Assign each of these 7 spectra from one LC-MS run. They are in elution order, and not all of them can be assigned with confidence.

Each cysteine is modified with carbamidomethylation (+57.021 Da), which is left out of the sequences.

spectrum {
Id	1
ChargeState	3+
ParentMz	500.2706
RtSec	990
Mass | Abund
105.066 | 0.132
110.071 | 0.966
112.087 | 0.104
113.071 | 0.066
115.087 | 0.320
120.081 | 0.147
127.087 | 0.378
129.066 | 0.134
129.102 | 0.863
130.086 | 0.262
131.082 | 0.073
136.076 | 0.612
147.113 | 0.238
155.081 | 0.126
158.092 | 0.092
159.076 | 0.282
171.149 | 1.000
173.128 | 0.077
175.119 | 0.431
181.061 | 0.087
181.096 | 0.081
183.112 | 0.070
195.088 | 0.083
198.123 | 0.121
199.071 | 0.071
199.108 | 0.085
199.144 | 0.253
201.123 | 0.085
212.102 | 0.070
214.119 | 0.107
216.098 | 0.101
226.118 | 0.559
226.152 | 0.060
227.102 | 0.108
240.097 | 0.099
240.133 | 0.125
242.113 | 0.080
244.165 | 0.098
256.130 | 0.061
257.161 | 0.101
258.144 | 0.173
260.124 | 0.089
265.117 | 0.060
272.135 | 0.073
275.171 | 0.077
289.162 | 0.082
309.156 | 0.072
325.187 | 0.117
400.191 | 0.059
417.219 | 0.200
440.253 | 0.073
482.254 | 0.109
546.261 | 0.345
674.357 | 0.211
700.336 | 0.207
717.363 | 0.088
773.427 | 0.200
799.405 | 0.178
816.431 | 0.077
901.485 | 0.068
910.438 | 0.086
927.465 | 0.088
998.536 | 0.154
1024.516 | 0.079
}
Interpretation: no confident match

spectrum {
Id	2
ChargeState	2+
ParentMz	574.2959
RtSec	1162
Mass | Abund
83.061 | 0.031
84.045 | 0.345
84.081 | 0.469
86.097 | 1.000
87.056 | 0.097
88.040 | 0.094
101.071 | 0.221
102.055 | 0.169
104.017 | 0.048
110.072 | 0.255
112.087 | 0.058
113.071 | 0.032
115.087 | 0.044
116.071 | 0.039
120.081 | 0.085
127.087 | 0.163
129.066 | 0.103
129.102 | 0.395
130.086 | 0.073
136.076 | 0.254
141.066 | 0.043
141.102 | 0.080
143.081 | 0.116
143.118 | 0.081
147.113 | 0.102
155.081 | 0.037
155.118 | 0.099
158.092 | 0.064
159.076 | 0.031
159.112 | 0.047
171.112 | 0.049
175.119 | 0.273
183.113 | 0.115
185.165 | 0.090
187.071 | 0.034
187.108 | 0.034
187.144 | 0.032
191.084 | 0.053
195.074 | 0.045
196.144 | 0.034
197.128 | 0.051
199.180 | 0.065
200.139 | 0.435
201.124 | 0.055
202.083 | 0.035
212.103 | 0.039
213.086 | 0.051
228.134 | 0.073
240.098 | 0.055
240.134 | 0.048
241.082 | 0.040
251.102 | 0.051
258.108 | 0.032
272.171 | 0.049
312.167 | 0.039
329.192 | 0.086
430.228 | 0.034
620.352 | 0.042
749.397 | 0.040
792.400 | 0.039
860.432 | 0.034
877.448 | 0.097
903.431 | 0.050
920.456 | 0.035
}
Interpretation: unassigned

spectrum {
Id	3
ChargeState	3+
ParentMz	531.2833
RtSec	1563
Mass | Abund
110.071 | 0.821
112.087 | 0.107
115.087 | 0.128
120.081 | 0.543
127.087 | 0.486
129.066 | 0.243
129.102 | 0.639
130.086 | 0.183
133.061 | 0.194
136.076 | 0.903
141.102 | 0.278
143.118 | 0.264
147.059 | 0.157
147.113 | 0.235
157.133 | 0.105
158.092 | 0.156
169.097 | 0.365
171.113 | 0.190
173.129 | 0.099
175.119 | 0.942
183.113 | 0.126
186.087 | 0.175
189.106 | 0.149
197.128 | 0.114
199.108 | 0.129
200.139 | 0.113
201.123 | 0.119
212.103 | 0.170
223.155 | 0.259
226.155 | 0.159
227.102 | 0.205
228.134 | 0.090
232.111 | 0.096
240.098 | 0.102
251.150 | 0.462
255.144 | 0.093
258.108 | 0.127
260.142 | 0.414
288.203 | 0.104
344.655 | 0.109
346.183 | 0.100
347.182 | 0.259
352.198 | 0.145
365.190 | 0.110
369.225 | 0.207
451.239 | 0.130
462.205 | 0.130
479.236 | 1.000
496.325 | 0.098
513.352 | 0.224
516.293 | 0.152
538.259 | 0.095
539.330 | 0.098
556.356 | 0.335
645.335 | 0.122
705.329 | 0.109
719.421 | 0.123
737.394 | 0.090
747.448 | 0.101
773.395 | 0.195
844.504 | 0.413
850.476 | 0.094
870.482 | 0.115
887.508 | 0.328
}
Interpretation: HLNNPEPAYPK(+43.01)LR
Reliability: good
Precursor error: +0.9 ppm
Share of listed intensity explained: 53%
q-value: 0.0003
Annotation:
- 175.12: y(1)
- 288.20: y(2)
- 556.36: y(4)
- 719.42: y(5)
- 887.51: y(7)
- 251.15: b(2)
- 365.19: b(3)
- 479.24: b(4)
- 705.33: b(6)
- 158.09: y(1)-NH3
- 539.33: y(4)-NH3
- 870.48: y(7)-NH3
- 347.18: b(3)-H2O
- 462.21: b(4)-NH3
- 344.66: b(6)-NH3²⁺
- 223.16: a(2)
- 451.24: a(4)
- 141.10: PA-CO internal
- 169.10: PA internal
- 199.11: PE-CO internal
- 200.14: LN-CO internal
- 212.10: NP internal
- 227.10: PE internal
- 228.13: LN internal
- 110.07: imm H
- 112.09: imm R-NH3
- 136.08: imm Y

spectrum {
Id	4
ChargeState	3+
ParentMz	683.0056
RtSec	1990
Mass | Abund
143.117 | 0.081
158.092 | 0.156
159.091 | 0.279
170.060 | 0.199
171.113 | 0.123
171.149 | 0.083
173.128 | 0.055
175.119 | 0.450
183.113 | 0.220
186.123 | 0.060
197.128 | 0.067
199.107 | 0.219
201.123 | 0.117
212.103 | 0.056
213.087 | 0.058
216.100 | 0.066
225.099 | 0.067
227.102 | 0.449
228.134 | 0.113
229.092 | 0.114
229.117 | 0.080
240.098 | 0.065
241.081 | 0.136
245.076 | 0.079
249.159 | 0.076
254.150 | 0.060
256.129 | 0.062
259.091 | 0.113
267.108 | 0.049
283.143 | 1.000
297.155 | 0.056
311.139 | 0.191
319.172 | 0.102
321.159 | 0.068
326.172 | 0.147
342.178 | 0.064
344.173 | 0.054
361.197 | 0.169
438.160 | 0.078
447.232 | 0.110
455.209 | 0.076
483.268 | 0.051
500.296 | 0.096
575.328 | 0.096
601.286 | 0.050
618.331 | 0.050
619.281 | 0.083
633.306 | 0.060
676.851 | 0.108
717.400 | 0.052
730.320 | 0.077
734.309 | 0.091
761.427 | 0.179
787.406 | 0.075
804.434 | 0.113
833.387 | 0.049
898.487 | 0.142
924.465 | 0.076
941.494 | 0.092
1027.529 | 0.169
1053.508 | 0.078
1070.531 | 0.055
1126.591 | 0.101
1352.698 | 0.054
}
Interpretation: none found

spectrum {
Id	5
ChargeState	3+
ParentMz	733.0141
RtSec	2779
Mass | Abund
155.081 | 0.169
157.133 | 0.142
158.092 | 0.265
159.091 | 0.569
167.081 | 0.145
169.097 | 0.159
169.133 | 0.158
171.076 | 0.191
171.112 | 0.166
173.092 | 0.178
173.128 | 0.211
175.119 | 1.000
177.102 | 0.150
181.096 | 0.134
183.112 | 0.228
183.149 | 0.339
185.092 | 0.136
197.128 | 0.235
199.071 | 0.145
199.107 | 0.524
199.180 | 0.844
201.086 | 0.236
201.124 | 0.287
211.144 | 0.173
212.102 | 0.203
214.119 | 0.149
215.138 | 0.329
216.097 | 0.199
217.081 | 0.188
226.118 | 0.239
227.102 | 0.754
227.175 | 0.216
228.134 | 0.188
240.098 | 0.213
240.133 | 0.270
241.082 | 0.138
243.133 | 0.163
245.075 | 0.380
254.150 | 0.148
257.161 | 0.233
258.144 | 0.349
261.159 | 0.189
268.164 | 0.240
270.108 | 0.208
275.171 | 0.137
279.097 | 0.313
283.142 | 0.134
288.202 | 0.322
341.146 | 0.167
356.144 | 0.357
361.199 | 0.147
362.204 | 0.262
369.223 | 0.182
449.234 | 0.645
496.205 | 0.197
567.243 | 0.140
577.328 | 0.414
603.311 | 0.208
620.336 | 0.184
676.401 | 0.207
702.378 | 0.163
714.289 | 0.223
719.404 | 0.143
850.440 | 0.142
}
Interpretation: LLPEEGTAEYDEMVK(+43.01)SSQK
Reliability: tentative
Annotation:
- 275.17: y(2)
- 362.20: y(3)
- 449.23: y(4)
- 620.34: y(5)
- 719.40: y(6)
- 850.44: y(7)
- 227.18: b(2)
- 257.16: y(2)-H2O
- 258.14: y(2)-NH3
- 173.09: y(3)-NH3²⁺
- 603.31: y(5)-NH3
- 702.38: y(6)-NH3
- 199.18: a(2)
- 356.14: PEE internal

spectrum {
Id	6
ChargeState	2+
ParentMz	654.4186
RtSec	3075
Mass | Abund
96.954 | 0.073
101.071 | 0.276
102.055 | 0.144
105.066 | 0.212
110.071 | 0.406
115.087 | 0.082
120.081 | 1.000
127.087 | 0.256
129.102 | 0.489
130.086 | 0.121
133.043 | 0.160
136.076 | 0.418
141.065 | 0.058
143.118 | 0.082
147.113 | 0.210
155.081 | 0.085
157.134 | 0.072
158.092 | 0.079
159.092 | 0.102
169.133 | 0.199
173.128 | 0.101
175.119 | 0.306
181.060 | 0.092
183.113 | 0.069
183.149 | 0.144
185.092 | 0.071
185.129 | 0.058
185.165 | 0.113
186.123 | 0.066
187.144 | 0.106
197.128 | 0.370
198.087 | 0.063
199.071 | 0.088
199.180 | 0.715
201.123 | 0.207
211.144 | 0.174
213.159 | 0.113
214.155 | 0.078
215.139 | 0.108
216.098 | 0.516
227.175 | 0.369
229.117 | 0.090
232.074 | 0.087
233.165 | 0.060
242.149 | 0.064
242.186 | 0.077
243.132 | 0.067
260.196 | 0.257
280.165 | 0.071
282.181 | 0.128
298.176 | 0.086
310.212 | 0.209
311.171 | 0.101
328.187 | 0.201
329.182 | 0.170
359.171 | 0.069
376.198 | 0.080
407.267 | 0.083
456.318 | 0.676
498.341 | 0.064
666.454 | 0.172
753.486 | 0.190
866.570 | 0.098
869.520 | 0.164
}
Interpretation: ILSQISPLPVLK
Reliability: firm
Precursor error: +0.2 ppm
Share of listed intensity explained: 37%
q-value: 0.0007
Annotation:
- 147.11: y(1)
- 260.20: y(2)
- 456.32: y(4)
- 666.45: y(6)
- 753.49: y(7)
- 866.57: y(8)
- 227.18: b(2)
- 129.10: y(1)-H2O
- 130.09: y(1)-NH3
- 242.19: y(2)-H2O
- 199.18: a(2)
- 280.17: ISP-H2O internal
- 298.18: ISP internal
- 310.21: LPV internal
- 311.17: LSQ-H2O internal
- 329.18: LSQ internal
- 407.27: PLPV internal
- 101.07: imm Q

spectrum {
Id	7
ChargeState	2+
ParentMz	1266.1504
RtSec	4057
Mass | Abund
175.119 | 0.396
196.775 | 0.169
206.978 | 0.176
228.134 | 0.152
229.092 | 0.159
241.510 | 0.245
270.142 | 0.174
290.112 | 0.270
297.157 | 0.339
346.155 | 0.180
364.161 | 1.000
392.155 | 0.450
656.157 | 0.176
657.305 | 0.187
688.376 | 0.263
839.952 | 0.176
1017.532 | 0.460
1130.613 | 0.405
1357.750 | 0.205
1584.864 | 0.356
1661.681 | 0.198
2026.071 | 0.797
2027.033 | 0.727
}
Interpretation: GGGGYIPATGDNLNLLSELSNAAAVR via the M+1 peak
Reliability: good
Share of listed intensity explained: 61%
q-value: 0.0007
Annotation:
- 175.12: y(1)
- 688.38: y(7)
- 1017.53: y(10)
- 1130.61: y(11)
- 1357.75: y(13)
- 1584.86: y(15)
- 2026.07: y(20)
- 229.09: b(4)
- 392.16: b(5)
- 364.16: a(5)
- 228.13: NL internal

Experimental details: Digestion enzyme: trypsin. The technique used to fragment the peptides was HCD.